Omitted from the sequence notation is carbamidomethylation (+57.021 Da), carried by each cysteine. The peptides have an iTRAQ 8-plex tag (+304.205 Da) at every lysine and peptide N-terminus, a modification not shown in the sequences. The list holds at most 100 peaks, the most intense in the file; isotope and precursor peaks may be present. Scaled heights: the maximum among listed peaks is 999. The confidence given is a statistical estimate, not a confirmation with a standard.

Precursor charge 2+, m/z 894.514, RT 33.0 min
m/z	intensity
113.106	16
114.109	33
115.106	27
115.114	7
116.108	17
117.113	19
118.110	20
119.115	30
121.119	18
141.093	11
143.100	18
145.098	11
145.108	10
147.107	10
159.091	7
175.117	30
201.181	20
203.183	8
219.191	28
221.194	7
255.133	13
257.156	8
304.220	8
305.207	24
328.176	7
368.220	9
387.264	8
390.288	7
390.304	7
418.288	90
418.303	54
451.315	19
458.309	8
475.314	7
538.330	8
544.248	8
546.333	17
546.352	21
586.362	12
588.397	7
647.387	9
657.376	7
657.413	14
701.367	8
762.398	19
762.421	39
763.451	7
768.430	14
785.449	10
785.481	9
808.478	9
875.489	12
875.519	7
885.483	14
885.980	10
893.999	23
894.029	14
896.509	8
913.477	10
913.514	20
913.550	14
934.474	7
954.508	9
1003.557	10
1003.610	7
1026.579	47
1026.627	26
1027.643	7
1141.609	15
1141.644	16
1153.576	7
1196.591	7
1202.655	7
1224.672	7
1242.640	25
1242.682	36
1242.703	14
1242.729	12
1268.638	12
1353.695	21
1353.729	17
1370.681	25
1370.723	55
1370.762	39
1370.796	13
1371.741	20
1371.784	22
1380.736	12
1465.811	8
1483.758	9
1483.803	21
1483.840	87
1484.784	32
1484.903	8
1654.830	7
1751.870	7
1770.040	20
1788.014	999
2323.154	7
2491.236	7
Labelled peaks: reporter (113.11), reporter (114.11), reporter (115.11), reporter (115.11), reporter (116.11), reporter (117.11), reporter (118.11), reporter (119.12), reporter (121.12), y1 (175.12), y2-NH3 (257.16), y3 (387.26), a1 (390.30), b1 (418.30), y4 (458.31), b2 (546.35), y5 (586.36), b3 (647.39), y6 (657.41), b4 (762.42), y7-NH3 (768.43), y7 (785.45), b5 (875.52), y8 (913.51), b6 (1003.56), y9 (1026.58), y10 (1141.64), b8 (1202.66), y11-H2O (1224.67), y11 (1242.68), y12-NH3 (1353.73), y12 (1370.72), p (1788.01)
Ranked matches: {"IQTDIQQAQALVR": "confident"}
Formula: C70[13C]7H134N23[15N]O24
Matched intensity: 61%
Cleavages seen: 11 of 12
Residues whose order the peaks leave open: L11-V12

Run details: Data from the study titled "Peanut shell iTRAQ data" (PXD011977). The sample analysed here came from Arachis hypogaea. Sample conditions: run type: fraction series; material: shell; extract: high-pH reversed-phase peptide fraction; itraq channels: mixed treatment conditions. Proteolysis was carried out with trypsin. Note that the instrument was TripleTOF 5600.